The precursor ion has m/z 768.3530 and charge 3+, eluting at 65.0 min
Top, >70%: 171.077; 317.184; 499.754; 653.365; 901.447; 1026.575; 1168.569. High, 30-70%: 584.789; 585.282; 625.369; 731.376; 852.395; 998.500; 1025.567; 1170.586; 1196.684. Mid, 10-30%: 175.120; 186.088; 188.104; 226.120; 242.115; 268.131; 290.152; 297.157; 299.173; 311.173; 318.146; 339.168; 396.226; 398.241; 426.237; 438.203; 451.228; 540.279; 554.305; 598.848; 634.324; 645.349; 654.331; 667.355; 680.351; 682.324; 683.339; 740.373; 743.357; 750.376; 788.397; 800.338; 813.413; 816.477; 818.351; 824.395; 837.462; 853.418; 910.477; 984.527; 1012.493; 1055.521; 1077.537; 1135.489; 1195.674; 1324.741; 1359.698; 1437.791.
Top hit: GDQGFQGQP[+15.9949]GFP[+15.9949]GPP[+15.9949]GPP[+15.9949]GFP[+15.9949]GK, 0.40 / another sequence or form, 0.60
Ions assigned: y3+ at 317.184, y6+ at 634.324, y7+ at 731.376, y8+ at 788.397, y9+ at 901.447, y9++ at 451.228, y10+ at 998.500, y10++ at 499.754, y11+ at 1055.521, y12+ at 1168.569, y12++ at 584.789, y15++ at 743.357, b8+ at 818.351, b11+ at 1135.489, y3-H2O+ at 299.173, b8-H2O+ at 800.338, int P[+15.9949]GP at 268.131, int P[+15.9949]GF at 318.146, int P[+15.9949]GPP[+15.9949]G at 438.203

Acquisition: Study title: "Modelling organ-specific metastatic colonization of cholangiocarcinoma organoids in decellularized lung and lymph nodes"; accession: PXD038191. In terms of species, the sample is from Homo sapiens. The sample: material: decellularized lung tissue. The peptides come from proteins digested with trypsin. Precursors were fragmented using HCD; instrument: Orbitrap Fusion Lumos.